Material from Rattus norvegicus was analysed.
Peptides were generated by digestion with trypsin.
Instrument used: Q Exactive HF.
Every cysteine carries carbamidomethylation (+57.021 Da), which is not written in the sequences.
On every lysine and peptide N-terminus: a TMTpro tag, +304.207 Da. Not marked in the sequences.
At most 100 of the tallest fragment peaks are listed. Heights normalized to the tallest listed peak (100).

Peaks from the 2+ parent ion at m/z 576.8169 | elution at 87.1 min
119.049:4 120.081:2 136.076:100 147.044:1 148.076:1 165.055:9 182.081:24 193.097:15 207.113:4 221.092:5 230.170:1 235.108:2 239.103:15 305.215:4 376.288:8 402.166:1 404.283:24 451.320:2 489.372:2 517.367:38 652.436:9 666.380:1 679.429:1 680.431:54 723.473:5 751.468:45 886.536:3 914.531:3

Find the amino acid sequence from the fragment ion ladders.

The precursor appears at m/z 576.8169 with charge 2+; its neutral mass is 1151.619 Da.

y ions: C-terminus first, starting mass water plus a proton (19.018):
y1 182.081: +163.063 = Y
y2 239.103: +57.022 = G
y3 402.166: +163.063 = Y
Last y ion to whole peptide (MH+): 750.46 = a gap (residues unknown)

b series, N-terminal end first, starting from the mass of a proton (1.007):
b1 404.283: +403.276 = V with the terminal +304.21
b2 517.367: +113.084 = L/I
b3 680.431: +163.064 = Y
b4 751.468: +71.037 = A
b5 914.531: +163.063 = Y
MH+ less water exceeds the last b ion by 220.08, corresponding to a gap consistent with G + Y

Sequence matched: VLYAYGY (theoretical mass 1151.619 Da). The steps do not tell L from I, so the letters chosen there are not shown by the ladders.

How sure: 99%
Fragment ions:
182.08 → y1
239.10 → y2
402.17 → y3
404.28 → b1
517.37 → b2
680.43 → b3
751.47 → b4
914.53 → b5
221.09 → y2-H2O
376.29 → a1
489.37 → a2
652.44 → a3
723.47 → a4
886.54 → a5
207.11 → internal YA-CO
235.11 → internal YA
136.08 → Imm-Y
305.22 → cleaved tag